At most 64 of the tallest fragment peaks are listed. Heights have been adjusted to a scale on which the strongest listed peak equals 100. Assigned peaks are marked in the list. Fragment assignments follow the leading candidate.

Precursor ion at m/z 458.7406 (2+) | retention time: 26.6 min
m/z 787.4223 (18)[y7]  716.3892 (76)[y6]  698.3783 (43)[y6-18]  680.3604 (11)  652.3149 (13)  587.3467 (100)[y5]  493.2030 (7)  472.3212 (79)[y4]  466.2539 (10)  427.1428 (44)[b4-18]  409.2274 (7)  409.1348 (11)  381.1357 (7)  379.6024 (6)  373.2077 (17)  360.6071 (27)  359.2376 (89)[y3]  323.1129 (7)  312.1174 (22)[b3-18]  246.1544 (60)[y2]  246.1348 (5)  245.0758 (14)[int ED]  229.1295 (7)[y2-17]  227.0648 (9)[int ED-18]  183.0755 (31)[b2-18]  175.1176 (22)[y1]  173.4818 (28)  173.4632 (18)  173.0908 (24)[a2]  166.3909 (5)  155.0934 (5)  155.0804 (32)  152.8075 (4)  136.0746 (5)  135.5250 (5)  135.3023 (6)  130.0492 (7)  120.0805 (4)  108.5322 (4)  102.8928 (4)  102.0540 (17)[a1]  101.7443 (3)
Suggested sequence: EAEDLLAR (99%)
Precursor mass error: +0.5 ppm
Backbone bonds with an ion: 7 of 7
From protein: Methylthioribose-1-phosphate isomerase (mri1, B6K4Q2)
Position in protein: 118-125
Organism: Schizosaccharomyces japonicus
Neutral mass: 915.467 Da

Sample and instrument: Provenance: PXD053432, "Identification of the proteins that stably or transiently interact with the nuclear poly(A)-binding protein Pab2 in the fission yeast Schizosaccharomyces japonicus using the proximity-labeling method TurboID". Source species: Schizosaccharomyces japonicus. Cells lysed in RIPA buffer; biotinylated proteins captured on streptavidin beads, trypsin-digested, desalted on SOLAµ plates; label-free nanoLC-MS/MS (Easy-nLC 1200, 60-min C18 gradient) on Orbitrap Fusion; MaxQuant search. The sample: material: vegetative cells; genotype: parental strain (untagged); treatment: no bait (parental control); extract: streptavidin enrichment of biotinylated proteins. The protease here was trypsin. MS/MS on Orbitrap Fusion, fragmentation by HCD.